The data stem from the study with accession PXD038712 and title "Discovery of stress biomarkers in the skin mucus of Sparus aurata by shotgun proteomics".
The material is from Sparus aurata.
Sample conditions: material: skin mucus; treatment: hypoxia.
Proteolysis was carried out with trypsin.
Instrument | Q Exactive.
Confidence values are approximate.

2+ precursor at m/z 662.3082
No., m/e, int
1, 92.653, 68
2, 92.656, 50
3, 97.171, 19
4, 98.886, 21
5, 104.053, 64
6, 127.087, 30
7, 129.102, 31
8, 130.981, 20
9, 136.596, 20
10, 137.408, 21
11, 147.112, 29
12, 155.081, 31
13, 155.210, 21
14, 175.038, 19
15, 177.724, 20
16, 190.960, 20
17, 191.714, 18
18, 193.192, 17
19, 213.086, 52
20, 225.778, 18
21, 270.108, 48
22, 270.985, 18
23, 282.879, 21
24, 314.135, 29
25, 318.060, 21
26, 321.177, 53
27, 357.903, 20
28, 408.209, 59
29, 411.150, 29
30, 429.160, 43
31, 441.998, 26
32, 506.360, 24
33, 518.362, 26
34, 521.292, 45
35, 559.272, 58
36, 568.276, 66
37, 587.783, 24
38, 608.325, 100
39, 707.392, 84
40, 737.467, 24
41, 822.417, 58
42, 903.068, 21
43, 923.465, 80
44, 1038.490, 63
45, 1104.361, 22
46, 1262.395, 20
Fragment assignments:
mz,ion
104.05,M immonium
127.09,int(GP-CO)
129.10,y1-H2O
147.11,y1
155.08,int(GP)
213.09,int(PD)
270.11,int(GPD)
314.14,int(PDT)
321.18,y3
408.21,y4
429.16,int(PDTD)
521.29,y5
559.27,y11-H2O++
568.28,y11++
587.78,y12-H2O++
608.33,y6
707.39,y7
822.42,y8
923.47,y9
1038.49,y10
Top hit: MGPDTDVSLSSSK
Est. probability: 99%
Alternative assignments: none close
Chemical formula: C53H90N14O23S; Theoretical neutral mass: 1322.6024 Da; Mass error: -0.4 ppm; Explained intensity: 63%; Source protein: AHNAK nucleoprotein (AHNAK, A0A671VWS5); Protein positions: 504-516